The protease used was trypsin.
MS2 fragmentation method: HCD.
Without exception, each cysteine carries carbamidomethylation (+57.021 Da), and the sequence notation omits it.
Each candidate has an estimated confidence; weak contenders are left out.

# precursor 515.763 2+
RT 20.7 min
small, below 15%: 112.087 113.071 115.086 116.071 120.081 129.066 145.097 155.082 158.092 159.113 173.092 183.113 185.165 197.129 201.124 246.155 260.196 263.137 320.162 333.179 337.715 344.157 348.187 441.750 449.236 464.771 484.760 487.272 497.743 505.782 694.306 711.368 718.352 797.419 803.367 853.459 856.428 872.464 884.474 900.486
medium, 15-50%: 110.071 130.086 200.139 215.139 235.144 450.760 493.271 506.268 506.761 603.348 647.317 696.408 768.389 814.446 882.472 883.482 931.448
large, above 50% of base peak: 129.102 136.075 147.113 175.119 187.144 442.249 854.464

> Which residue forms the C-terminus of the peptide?
Lysine (K)

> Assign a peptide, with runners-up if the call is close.
VYGYVTNSK - near certain, 99%

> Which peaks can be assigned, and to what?
y1-18 129.102; y1-17 130.086; imm Y 136.075; y1 147.113; a2 235.144; b2 263.137; b3 320.162; y3 348.187; y4 449.236; parent-18^2+ 506.761; y6 711.368; y7 768.389; y8 931.448

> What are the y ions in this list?
y1, y3, y4, y6, y7 and y8.

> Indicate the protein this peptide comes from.
Trafficking protein particle complex subunit 2-like protein (TRAPPC2L, Q9UL33, Homo sapiens), residues 69 to 77; number of other genes with the same peptide: 1.